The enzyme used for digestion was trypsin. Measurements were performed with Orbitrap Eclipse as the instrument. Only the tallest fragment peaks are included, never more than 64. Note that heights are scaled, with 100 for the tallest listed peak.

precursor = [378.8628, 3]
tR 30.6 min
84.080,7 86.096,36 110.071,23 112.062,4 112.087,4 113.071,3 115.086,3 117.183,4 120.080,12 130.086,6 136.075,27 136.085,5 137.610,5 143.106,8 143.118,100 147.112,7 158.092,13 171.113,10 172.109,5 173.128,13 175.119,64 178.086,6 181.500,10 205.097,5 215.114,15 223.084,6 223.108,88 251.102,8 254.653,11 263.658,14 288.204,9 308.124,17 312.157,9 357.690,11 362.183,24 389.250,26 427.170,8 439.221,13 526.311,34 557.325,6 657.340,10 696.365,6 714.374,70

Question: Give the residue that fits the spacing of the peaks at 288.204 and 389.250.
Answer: The observed gap, 101.046, agrees with the residue mass of threonine (T), 101.048.

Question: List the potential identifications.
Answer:
1. GISYGMHTIR	99%

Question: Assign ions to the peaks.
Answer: a(2) = 143.118 | internal-SY-CO = 223.108 | y(6) = 714.374 | y(1) = 175.119 | immonium L/I = 86.096 | y(4) = 526.311 | immonium Y = 136.075 | y(3) = 389.250 | immonium H = 110.071 | internal-SYG = 308.124 | y(4) 2+ = 263.658 | y(1)-NH3 = 158.092 | y(7) 2+ = 439.221 | y(6) 2+ = 357.690 | y(4)-H2O 2+ = 254.653 | b(2) = 171.113 | y(2) = 288.204 | internal-SY = 251.102 | y(6)-H2O = 696.365 | immonium R-NH3 = 112.087

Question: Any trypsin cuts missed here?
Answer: It has none.

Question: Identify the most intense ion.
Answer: The peak at m/z 143.118 is the ion a(2), which here means the first 2 residues (GI), charge 1+, minus CO.